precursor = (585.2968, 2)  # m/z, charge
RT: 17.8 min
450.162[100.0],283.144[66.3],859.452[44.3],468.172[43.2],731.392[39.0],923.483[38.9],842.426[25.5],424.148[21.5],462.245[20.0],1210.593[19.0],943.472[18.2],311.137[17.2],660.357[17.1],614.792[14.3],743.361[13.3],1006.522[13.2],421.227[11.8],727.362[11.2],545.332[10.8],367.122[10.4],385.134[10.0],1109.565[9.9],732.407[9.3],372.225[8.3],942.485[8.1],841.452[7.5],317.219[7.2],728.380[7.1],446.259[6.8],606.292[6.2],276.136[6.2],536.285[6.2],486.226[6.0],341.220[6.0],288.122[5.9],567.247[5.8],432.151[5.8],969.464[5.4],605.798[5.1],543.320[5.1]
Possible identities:
1. YFQADVEAVK 99%
Molecular formula: C54H80N12O17
Source protein: Inosine-5'-monophosphate dehydrogenase (guaB, A0AAE6G7N4)
Position in protein: 400-409
Observed mass: 1168.579 Da
Order taken from the database: A8-K10
Marked peaks: {"y3": 317.219, "y4": 446.259, "y5": 545.332, "y6": 660.357, "y7": 731.392, "y8": 859.452, "y9": 1006.522, "b2": 311.137, "y8-H2O": 841.452, "y8-NH3": 842.426, "y8-H2O++": 421.227, "a2": 283.144}

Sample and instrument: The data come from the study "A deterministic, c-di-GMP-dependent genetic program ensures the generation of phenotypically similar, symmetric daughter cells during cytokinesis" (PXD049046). This sample is of Myxococcus xanthus origin. Enzyme: trypsin. Fragmentation by HCD; spectra measured on Orbitrap Exploris 480.